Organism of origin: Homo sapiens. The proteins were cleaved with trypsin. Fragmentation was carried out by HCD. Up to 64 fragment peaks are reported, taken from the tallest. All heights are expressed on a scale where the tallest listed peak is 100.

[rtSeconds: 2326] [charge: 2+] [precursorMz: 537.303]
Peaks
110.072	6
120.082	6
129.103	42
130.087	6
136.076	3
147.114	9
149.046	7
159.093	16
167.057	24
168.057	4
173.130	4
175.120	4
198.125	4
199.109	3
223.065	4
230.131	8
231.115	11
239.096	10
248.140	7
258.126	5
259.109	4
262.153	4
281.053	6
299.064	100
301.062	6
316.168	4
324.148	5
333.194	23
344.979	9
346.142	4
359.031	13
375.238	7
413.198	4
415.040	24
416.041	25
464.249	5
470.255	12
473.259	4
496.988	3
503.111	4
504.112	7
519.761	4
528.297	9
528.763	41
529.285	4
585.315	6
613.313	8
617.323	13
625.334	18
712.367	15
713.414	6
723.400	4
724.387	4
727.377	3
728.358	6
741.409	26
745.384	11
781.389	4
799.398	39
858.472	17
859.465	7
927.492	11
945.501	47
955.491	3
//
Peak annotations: 147.114 y1 +K, 333.194 y2 +W, 470.255 y3 +H, 617.323 y4 +F, 745.384 y5 +Q, 858.472 y6 +I, 945.501 y7 +S, 473.259 y7 2+, 741.409 b6, 927.492 b7 +W, 464.249 b7 2+, 129.103 y1-H2O, 130.087 y1-NH3, 316.168 y2-NH3, 728.358 y5-NH3, 198.125 b2-H2O, 199.109 b2-NH3, 723.400 b6-H2O, 724.387 b6-NH3, 713.414 a6, 528.297 p-H2O 2+, 413.198 internal QFH, 110.072 immonium H, 120.082 immonium F, 159.093 immonium W
Likeliest peptide: KSIQFHWK
Certainty: 0.99
Alternatives: n/a
Theoretical neutral mass: 1072.5818 Da
Neutral mass: 1072.591 Da
Residues the ladder does not order: none